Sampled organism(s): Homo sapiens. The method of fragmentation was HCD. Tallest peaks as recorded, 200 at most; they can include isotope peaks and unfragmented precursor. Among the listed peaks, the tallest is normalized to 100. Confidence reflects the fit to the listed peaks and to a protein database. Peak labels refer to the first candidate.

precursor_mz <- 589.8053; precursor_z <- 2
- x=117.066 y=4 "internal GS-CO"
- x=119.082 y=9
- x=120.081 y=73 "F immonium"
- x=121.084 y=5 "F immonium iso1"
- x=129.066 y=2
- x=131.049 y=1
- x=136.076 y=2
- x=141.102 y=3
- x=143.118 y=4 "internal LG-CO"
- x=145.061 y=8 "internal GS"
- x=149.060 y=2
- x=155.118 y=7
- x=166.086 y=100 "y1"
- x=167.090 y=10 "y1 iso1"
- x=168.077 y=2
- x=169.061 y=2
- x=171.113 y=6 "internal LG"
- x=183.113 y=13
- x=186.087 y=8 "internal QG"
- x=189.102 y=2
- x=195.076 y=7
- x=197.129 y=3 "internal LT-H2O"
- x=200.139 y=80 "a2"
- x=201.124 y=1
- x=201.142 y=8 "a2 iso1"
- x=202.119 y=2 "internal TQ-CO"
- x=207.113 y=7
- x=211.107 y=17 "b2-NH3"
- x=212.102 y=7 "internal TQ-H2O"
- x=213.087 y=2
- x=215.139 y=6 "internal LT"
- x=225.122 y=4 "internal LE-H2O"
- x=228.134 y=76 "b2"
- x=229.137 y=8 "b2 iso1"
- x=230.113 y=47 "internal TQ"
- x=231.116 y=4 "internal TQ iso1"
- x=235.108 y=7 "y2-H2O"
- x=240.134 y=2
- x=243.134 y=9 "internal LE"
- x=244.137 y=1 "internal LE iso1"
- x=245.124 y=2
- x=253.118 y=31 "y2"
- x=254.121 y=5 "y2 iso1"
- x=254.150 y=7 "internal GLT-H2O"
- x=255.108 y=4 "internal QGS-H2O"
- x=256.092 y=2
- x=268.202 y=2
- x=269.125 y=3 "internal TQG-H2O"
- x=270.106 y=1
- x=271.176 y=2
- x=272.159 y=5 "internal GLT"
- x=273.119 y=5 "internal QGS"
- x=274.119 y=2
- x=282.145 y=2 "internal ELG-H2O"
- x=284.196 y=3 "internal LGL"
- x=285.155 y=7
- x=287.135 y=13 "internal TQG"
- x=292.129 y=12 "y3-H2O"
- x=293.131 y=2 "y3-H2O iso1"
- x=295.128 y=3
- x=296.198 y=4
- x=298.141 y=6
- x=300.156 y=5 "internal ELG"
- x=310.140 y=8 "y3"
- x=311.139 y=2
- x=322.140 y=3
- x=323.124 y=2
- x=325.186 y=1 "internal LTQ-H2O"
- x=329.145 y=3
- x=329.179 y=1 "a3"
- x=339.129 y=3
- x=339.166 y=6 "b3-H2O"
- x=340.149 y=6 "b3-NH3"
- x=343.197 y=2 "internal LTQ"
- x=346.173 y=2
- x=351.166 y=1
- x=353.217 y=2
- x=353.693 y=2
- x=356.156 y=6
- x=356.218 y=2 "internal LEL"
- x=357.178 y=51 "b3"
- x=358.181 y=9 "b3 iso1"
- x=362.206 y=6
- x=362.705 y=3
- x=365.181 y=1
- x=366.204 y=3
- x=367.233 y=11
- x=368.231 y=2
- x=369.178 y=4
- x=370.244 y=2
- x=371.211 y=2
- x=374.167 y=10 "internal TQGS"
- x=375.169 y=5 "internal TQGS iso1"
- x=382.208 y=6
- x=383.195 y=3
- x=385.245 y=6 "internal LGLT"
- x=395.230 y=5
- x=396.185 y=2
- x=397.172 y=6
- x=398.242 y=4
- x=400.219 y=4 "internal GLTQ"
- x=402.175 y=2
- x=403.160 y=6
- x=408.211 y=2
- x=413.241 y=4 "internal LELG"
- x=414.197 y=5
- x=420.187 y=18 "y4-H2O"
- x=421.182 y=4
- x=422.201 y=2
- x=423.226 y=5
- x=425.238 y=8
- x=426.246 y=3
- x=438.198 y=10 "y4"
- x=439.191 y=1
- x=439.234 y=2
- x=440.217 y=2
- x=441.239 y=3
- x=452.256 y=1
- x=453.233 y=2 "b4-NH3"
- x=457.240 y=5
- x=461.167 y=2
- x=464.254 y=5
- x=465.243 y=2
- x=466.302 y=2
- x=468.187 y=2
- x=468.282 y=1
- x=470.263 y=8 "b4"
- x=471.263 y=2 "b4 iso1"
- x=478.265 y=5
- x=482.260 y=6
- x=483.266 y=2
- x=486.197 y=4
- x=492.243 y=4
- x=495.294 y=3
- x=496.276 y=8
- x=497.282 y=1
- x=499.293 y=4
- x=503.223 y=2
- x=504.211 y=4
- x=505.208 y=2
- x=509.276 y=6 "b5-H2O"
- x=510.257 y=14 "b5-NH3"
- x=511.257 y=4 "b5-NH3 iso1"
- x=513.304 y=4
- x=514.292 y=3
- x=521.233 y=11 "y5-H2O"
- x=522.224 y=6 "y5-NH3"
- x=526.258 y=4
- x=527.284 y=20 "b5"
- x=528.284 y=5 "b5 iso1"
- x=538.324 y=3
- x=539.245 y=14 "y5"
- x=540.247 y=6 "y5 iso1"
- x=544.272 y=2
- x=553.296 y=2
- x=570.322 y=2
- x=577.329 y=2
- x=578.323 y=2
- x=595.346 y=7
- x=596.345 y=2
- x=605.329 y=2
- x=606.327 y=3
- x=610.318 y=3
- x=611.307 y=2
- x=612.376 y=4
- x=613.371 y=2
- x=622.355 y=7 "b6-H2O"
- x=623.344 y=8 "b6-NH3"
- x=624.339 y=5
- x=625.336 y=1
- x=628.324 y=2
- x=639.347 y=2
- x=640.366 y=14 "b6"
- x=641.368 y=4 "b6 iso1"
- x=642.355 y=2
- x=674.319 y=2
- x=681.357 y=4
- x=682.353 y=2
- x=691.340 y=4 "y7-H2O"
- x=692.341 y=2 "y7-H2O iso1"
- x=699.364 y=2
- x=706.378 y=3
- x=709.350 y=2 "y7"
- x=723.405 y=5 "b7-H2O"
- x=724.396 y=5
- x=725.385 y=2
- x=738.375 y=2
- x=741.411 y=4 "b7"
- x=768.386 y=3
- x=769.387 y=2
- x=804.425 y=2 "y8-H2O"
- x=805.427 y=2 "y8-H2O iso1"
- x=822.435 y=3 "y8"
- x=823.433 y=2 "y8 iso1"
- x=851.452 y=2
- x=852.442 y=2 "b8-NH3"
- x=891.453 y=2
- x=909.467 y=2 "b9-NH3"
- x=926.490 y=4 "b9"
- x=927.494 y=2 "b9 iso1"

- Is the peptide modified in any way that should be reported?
  The answer is no.

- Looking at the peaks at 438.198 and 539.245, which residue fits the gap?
  The spacing of 101.047 matches threonine (T), whose residue mass is 101.048.

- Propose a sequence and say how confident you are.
  NLELGLTQGSF (confidence 99%)

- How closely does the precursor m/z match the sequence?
  Calculated m/z 589.8062 implies an error of -1.6 ppm.

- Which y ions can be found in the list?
  y1, y2, y3, y4, y5, y7 and y8.

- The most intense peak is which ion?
  That peak, m/z 166.086, is y1: the last residue (F), charge 1+.